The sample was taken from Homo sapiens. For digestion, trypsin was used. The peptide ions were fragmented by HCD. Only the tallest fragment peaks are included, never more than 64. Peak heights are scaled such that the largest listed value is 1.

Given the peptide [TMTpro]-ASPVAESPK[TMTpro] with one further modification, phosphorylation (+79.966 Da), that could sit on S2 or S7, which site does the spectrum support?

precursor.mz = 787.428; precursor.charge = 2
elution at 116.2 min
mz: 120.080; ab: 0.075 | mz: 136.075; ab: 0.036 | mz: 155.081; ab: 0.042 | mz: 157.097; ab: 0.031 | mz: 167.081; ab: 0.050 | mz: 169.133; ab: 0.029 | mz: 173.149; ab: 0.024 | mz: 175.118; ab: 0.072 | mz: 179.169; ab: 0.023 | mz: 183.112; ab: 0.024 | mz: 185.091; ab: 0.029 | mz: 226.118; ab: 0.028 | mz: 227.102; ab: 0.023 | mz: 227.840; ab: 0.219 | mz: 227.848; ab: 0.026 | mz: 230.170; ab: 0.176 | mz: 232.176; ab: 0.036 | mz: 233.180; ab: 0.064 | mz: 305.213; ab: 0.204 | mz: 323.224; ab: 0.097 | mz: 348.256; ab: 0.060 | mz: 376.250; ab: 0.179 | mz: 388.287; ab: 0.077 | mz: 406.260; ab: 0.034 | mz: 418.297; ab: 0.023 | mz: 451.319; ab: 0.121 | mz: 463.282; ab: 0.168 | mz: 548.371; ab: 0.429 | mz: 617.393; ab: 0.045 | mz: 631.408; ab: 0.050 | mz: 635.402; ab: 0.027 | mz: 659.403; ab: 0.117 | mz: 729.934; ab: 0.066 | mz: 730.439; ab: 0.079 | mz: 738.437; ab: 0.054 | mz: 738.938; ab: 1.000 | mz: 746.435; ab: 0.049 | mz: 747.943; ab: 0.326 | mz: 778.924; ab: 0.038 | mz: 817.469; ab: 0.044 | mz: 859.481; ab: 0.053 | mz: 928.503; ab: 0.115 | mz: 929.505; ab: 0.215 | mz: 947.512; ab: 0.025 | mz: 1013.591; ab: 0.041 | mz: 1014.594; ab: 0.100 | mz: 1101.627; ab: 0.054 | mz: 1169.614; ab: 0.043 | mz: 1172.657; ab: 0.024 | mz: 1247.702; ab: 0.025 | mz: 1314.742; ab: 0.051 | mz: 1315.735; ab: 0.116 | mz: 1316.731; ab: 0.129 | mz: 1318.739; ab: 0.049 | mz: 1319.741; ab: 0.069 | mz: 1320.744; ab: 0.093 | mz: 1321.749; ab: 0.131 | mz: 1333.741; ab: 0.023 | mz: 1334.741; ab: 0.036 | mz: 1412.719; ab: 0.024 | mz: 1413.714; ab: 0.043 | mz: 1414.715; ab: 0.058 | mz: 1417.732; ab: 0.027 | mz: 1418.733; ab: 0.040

Modification site S7, peptide [TMTpro]-ASPVAES[Phospho]PK[TMTpro]. Evidence: b2 at 463.282, b4 at 659.403 and b5 at 730.439. Fits S7. Does not fit S2.

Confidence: 99%
Fragment matches: whole tag 305.213; a1 348.256; b1 376.250; y1 451.319; b2 463.282; y2 548.371; y3-H3PO4 617.393; a4 631.408; b4 659.403; b5 730.439; parent-H3PO4++ 738.437; y4-H3PO4 746.435; y5-H3PO4 817.469; b6 859.481; b7-H3PO4 928.503; y7-H3PO4 1013.591